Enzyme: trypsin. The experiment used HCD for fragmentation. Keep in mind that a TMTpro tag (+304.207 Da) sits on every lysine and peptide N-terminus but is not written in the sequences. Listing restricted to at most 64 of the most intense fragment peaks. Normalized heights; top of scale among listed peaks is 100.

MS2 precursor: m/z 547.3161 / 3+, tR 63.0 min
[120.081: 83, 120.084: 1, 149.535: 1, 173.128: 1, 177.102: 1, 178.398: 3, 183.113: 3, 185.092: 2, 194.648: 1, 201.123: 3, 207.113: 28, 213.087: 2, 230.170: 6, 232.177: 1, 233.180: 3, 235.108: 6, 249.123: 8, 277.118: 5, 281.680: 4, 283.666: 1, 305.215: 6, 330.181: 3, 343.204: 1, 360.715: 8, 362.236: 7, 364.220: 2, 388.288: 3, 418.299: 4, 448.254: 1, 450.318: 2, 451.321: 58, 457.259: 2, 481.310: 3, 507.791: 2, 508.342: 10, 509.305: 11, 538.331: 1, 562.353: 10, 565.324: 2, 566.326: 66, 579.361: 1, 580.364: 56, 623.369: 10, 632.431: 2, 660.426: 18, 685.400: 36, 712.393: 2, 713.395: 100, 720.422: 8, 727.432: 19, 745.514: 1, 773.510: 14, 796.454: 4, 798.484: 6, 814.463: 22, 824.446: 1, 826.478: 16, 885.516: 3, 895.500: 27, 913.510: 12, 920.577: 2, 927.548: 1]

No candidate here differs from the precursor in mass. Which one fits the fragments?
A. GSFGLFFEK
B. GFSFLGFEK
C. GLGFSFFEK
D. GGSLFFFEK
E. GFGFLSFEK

E, GFGFLSFEK. Totals of matched b and y ions: 6 for A, 8 for B, 6 for C, 6 for D and 12 for E.

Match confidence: high, 99%
Peak assignments: 120.081 immonium F | 173.128 internal-LS-28 | 183.113 internal-LS-18 | 201.123 internal-LS | 207.113 internal-SF-28 | 235.108 internal-SF | 249.123 internal-FE-28 | 277.118 internal-FE | 281.680 y2-18^2+ | 305.215 cleaved tag | 362.236 b1 | 364.220 y3^2+ | 451.321 y1 | 481.310 a2 | 509.305 b2 | 538.331 a3 | 562.353 y2-18 | 566.326 b3 | 580.364 y2 | 685.400 a4 | 713.395 b4 | 727.432 y3 | 796.454 y4-18 | 798.484 a5 | 814.463 y4 | 826.478 b5 | 885.516 a6 | 895.500 b6-18 | 913.510 b6 | 927.548 y5